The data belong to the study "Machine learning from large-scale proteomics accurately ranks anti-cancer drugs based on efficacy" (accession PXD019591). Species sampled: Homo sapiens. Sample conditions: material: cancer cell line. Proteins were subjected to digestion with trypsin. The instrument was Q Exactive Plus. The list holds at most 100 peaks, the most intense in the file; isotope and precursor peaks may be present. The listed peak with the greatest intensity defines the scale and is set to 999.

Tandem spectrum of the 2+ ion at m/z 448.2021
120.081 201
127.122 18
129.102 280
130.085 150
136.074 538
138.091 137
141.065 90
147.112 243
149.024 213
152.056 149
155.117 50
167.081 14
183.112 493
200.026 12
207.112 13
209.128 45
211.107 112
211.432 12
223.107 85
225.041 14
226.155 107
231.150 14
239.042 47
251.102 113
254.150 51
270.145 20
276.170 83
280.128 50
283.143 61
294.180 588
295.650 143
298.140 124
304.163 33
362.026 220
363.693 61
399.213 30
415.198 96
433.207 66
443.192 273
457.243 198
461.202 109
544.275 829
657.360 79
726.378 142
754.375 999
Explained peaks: 120.081 -> imm F; 129.102 -> y1-H2O+; 130.085 -> y1-NH3+; 136.074 -> imm Y; 141.065 -> b2-H3PO4+; 147.112 -> y1+; 223.107 -> internal SY-CO; 239.042 -> b2+; 251.102 -> internal SY; 254.150 -> b3-H3PO4+; 276.170 -> y2-H2O+; 294.180 -> y2+; 363.693 -> y6-H3PO4++; 399.213 -> precursor-H3PO4++; 457.243 -> y3+; 544.275 -> y4+; 657.360 -> y5+; 726.378 -> y6-H3PO4+
Interpretation: AS(+79.97)ISYFK 0.99
Modifications: phosphorylation on S2
Calculated monoisotopic mass: 894.3888 Da
Share of listed intensity explained: 51%
Backbone bonds with an ion: 5 of 6
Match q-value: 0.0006
Source protein: SWI/SNF-related matrix-associated actin-dependent regulator of chromatin subfamily A containing DEAD/H box 1 (SMARCAD1, Q9H4L7)
Location: 78-84
Order not fixed by the main ion series: A1-S2